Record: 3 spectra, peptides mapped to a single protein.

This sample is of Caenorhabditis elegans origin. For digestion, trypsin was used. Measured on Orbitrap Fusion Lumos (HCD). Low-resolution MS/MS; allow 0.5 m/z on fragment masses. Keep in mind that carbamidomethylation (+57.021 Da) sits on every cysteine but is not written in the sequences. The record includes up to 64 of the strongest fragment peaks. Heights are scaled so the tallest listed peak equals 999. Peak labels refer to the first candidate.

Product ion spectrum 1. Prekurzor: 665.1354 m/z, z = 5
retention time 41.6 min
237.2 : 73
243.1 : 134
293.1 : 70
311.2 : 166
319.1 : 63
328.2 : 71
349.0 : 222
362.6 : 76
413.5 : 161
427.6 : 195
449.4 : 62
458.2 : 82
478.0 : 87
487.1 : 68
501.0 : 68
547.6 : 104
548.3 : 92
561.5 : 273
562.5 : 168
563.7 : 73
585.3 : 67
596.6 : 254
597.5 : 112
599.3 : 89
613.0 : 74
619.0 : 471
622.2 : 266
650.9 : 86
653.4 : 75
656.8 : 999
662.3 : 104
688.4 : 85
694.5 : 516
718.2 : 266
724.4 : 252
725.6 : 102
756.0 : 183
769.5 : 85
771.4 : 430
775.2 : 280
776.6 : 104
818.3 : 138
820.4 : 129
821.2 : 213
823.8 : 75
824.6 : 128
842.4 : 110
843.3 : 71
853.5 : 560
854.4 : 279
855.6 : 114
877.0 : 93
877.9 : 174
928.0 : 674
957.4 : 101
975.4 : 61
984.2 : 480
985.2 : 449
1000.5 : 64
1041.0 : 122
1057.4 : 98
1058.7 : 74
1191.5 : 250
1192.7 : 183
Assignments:
599.3 y4
842.4 y7
957.4 y8
1191.5 y10
596.6 y10++
771.4 y13++
820.4 y14++
877.0 y15++
585.3 y15+++
619.0 y16+++
984.2 y17++
656.8 y17+++
1041.0 y18++
694.5 y18+++
756.0 y20+++
823.8 y22+++
561.5 b4
724.4 b5
362.6 b5++
853.5 b6
1000.5 b7
501.0 b7++
1057.4 b8 or b18-H2O++
843.3 y7 13C
854.4 b6 13C
1192.7 y10 13C
Call: FRQEYEFGNAILTIVHVLPHDSGVYTCR
Estimated confidence: 99%

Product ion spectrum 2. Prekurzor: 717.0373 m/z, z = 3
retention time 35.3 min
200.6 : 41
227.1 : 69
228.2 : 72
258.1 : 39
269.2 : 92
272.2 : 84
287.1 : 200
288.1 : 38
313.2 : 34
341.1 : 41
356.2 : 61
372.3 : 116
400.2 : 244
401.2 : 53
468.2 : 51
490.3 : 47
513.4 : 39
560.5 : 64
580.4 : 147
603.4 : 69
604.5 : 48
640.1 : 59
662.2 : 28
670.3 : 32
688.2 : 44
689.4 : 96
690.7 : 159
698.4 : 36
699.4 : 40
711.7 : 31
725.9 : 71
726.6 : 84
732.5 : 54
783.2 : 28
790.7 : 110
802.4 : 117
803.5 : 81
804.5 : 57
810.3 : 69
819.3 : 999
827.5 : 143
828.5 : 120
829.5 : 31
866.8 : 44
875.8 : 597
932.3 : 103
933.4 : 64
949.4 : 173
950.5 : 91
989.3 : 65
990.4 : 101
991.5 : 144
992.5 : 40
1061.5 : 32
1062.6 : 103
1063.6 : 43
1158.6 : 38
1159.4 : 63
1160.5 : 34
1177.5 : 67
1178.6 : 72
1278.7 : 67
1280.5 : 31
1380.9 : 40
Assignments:
272.2 y2
689.4 y5
802.4 y6
949.4 y7
1062.6 y8
1177.5 y9
1278.7 y10
690.7 y11++
725.9 y12++
790.7 y13++
819.3 y14++
287.1 b3
699.4 b7
580.4 y9-H2O++
269.2 b3-H2O
400.2 y3 or b4
875.8 y15++ or b16++
932.3 y16++ or y7-NH3
950.5 y7 13C
1063.6 y8 13C
Call: ATNLIGEATTDIFLECKPR
Estimated confidence: 99%

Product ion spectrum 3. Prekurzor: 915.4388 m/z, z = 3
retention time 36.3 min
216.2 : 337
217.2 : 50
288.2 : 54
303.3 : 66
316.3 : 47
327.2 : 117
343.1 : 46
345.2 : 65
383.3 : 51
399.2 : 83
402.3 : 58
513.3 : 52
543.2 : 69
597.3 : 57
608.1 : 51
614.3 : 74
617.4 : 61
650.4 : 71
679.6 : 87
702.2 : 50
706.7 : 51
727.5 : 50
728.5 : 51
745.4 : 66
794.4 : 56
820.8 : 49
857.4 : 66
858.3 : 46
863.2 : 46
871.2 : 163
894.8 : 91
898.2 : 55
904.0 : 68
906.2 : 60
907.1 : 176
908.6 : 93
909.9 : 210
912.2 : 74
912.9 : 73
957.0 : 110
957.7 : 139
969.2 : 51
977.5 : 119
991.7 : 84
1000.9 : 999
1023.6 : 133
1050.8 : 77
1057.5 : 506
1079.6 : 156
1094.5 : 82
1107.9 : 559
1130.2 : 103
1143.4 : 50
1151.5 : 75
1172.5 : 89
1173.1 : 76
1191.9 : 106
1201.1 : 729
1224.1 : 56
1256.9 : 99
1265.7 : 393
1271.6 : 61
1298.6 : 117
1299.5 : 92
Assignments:
679.6 y5
794.4 y6
1023.6 y8
1151.5 y9
1298.6 y10
706.7 y11++
820.8 y13++
871.2 y14++
957.0 y16++
1000.9 y17++
1107.9 y19++
1172.5 y20++
216.2 b2
345.2 b3
402.3 b4
745.4 b7
991.7 y17-H2O++
1191.9 y21-H2O++
327.2 b3-H2O
513.3 b5-H2O
614.3 b6-H2O
727.5 b7-H2O
728.5 b7-NH3
1299.5 y10 13C
Call: NTEGETISTATLDIFQNDDFRQTK
Estimated confidence: 99%

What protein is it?
Kettin homolog (ketn-1, V6CLP5).